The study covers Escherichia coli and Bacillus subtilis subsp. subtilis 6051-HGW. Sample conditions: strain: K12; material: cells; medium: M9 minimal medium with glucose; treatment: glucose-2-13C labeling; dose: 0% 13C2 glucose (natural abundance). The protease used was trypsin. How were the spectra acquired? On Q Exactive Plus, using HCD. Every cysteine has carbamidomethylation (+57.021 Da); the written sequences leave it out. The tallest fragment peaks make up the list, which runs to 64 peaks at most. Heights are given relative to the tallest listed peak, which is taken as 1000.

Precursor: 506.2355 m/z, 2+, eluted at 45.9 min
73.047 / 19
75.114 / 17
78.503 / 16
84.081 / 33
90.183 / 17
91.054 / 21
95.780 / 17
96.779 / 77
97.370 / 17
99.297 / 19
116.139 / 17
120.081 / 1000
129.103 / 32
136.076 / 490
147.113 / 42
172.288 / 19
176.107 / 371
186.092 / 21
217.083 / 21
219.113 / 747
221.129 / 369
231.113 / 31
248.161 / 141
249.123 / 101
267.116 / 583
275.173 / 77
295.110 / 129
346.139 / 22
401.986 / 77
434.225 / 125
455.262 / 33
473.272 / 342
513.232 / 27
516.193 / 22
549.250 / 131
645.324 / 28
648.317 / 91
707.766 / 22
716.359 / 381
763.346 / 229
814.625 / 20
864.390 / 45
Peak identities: 147.113 (y(1)); 248.161 (y(2)); 434.225 (y(4)); 549.250 (y(5)); 648.317 (y(6)); 763.346 (y(7)); 864.390 (y(8)); 249.123 (b(2)); 129.103 (y(1)-H2O); 231.113 (b(2)-H2O); 346.139 (b(3)-H2O); 221.129 (a(2)); 84.081 (immonium K-NH3); 120.081 (immonium F)
Peptide call: FTDVN[Deamidated]GETK
Assignment confidence: 99%
Modified residues: deamidation on N5; Chemical formula: C43H66N10O18; Calculated monoisotopic mass: 1010.4557 Da; Intensity explained: 40%; Bonds covered: 7 of 8; Source protein: DNA-binding protein StpA (stpA, P0ACG2); Taxon: Escherichia coli; Order not fixed by the main ion series: G6-E7